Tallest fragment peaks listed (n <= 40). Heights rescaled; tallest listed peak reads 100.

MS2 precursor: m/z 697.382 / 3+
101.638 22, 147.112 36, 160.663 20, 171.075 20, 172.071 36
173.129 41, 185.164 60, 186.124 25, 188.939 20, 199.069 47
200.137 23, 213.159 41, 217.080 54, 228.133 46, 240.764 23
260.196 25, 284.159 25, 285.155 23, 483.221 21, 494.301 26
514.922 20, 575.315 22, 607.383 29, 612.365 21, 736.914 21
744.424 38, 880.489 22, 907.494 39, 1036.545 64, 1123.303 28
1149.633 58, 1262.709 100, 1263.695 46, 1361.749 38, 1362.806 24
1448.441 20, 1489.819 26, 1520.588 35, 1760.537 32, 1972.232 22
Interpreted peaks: y1 = 147.112, GN internal = 172.071, VL-CO internal = 185.164, b2-H2O = 199.069, VQ-CO internal = 200.137, VL internal = 213.159, b2 = 217.080, VQ internal = 228.133, y2 = 260.196, IGN internal = 285.155, b5-H2O = 483.221, y4 = 494.301, y9²⁺ = 575.315, y5 = 607.383, y12-NH3²⁺ = 736.914, y15²⁺ = 880.489, y7 = 907.494, y8 = 1036.545, y9 = 1149.633, y10 = 1262.709, y12 = 1489.819
What it could be:
#1 ESIGNVQVLLEYHIAYLK picked at isotope +1 - strong, 90%
PTMs: none
Molecular formula: C97H153N23O28
Calculated mass: 2088.1255 Da
Bond coverage: 11 of 17
From protein: RNA-binding protein FXR1 (FXR1, P51114)
Organism: Homo sapiens
Precursor neutral mass: 2089.124 Da (M+1 peak)
Order not fixed by the main ion series: E1-S2, G4-V6, Q7-V8, Y12-H13, A15-Y16

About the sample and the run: The sample was sourced from Homo sapiens. Proteolytic enzyme: trypsin. For these spectra the fragmentation method was HCD.